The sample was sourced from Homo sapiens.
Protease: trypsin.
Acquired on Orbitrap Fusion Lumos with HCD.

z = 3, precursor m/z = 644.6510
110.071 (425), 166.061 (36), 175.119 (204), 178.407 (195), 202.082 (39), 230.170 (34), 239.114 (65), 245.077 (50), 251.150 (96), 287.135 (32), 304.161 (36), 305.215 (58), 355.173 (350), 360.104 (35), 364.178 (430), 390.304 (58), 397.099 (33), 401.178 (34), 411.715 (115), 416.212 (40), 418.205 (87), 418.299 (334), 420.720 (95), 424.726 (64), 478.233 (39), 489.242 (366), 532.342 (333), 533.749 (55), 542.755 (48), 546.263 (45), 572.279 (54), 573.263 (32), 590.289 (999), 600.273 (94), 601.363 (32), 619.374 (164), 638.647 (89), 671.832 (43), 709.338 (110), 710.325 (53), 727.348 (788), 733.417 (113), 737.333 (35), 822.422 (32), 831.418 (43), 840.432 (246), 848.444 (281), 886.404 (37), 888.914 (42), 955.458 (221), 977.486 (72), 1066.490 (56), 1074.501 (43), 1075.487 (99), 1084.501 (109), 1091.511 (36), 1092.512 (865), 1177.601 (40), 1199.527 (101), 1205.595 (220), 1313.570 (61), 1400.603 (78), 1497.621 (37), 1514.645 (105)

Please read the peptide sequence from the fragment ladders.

Precursor (3+) at m/z 644.6510: neutral mass 1930.931 Da.

y ions in order from the C-terminus, measured from water plus a proton (19.018):
y1 175.119: +156.101 = R
y2 304.161: +129.042 = E
y3 418.205: +114.044 = N
y4 489.242: +71.037 = A
y5 590.289: +101.047 = T
y6 727.348: +137.059 = H
y7 840.432: +113.084 = L/I
y8 955.458: +115.026 = D
y9 1084.501: +129.043 = E
y10 1199.527: +115.026 = D
y11 1313.570: +114.043 = N
y12 1400.603: +87.033 = S
y13 1514.645: +114.042 = N
Difference between MH+ and the last y ion: 417.29 = L/I with the terminal +304.21

b ions in order from the N-terminus, measured from a proton (1.007):
b1 418.299: +417.292 = L/I with the terminal +304.21
b2 532.342: +114.043 = N
b3 619.374: +87.032 = S
b4 733.417: +114.043 = N
b5 848.444: +115.027 = D
b6 977.486: +129.042 = E
b7 1092.512: +115.026 = D
b8 1205.595: +113.083 = L/I

So the match is [TMTpro]-LNSNDEDIHTANER, and its mass works out to 1930.931 Da. The masses do not tell L from I, so that choice is not read from the ladders.

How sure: 99%
Ion assignments: 590.29 is y5+, 1092.51 is b7+, 727.35 is y6+, 364.18 is y6++, 110.07 is imm. H, 489.24 is y4+, 355.17 is y6-H2O++, 418.30 is b1+, 532.34 is b2+, 848.44 is b5+, 840.43 is y7+, 955.46 is y8+, 1205.60 is b8+, 175.12 is y1+, 619.37 is b3+, 411.72 is y7-H2O++, 733.42 is b4+, 709.34 is y6-H2O+, 1084.50 is y9+, 1514.65 is y13+, 1199.53 is y10+, 1075.49 is b7-NH3+, 251.15 is internal IH, 420.72 is y7++, 600.27 is y10++, 638.65 is precursor-H2O+++, 418.21 is y3+, 1400.60 is y12+, 977.49 is b6+, 239.11 is internal HT, 1313.57 is y11+, 305.22 is cleaved tag, 390.30 is a1+, 1066.49 is y9-H2O+, 533.75 is y9-H2O++, 572.28 is y5-H2O+, 710.33 is y6-NH3+, 245.08 is internal DE, 542.76 is y9++, 671.83 is b9++, 831.42 is b5-NH3+, 1074.50 is b7-H2O+, 1177.60 is a8+, 202.08 is internal NS, 478.23 is y8++, 1497.62 is y13-NH3+, 304.16 is y2+, 360.10 is internal DED, 401.18 is y3-NH3+, 287.14 is y2-NH3+, 822.42 is y7-H2O+, 601.36 is b3-H2O+, 573.26 is y5-NH3+